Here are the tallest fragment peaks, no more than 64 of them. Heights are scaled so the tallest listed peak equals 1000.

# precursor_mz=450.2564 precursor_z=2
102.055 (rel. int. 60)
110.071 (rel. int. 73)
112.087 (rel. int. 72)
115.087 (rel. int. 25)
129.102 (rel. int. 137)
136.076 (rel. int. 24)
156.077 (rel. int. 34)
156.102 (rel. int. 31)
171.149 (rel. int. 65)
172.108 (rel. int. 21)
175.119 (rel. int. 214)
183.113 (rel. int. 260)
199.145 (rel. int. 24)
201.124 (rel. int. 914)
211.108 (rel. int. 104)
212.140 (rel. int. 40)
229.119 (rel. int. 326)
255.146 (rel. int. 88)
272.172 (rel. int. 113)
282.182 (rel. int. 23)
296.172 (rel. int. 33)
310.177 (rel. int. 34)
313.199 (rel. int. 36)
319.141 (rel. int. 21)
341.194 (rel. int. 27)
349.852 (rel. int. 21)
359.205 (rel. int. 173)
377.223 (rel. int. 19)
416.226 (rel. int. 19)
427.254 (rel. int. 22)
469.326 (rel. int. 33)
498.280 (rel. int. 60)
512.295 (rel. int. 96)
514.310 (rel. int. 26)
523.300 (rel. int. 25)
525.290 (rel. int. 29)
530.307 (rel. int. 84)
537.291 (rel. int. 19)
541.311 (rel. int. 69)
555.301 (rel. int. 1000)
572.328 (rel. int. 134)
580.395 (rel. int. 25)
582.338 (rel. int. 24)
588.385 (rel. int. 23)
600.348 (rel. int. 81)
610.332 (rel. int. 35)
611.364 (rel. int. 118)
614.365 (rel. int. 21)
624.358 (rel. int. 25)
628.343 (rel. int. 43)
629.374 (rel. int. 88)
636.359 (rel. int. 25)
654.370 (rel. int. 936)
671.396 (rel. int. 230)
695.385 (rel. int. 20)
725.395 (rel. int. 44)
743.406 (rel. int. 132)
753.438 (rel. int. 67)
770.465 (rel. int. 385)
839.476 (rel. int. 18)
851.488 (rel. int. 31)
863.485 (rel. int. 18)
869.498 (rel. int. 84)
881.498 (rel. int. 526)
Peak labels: 175.119 -> y1 +R, 272.172 -> y2 +P, 359.205 -> y3 +S, 572.328 -> y5 +GR, 671.396 -> y6 +V, 770.465 -> y7 +V, 229.119 -> b2 +EV, 541.311 -> b5 +VGR, 628.343 -> b6 +S, 725.395 -> b7 +P, 255.146 -> y2-NH3, 341.194 -> y3-H2O, 498.280 -> y4-NH3, 555.301 -> y5-NH3, 654.370 -> y6-NH3, 753.438 -> y7-NH3, 377.223 -> y7-NH3++, 211.108 -> b2-H2O, 310.177 -> b3-H2O, 523.300 -> b5-H2O, 610.332 -> b6-H2O, 102.055 -> a1, 201.124 -> a2, 600.348 -> a6, 171.149 -> int VV-CO, 199.145 -> int VV, 313.199 -> int VGR, 112.087 -> immonium R-NH3
Ranking: {"EVVGRSPR": "confident"}
Calculated monoisotopic mass: 898.4985 Da; Error: -0.2 ppm; Bond coverage: 6 of 7; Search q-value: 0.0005; Protein match: ATP synthase subunit beta, mitochondrial (atp-2, P46561); Protein positions: 96-103; Cleavage: one end was not made by the enzyme

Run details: The biological source of the sample is Caenorhabditis elegans. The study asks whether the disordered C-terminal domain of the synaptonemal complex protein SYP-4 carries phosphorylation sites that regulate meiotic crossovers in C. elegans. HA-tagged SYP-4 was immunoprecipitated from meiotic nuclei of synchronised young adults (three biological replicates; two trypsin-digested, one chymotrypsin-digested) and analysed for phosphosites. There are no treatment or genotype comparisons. Recorded for this sample: strain: syp-4::ha(ie29); gfp::cosa-1(meIs8); genotype: HA-tagged SYP-4, GFP-tagged COSA-1; material: meiotic nuclei from germline; time: young adult (48 hours after L1); medium: peptone-enriched nematode growth medium with E. coli OP50; treatment: bait: anti-HA antibody (SYP-4::HA); extract: anti-HA immunoprecipitation, in-gel digestion. The protease here was chymotrypsin.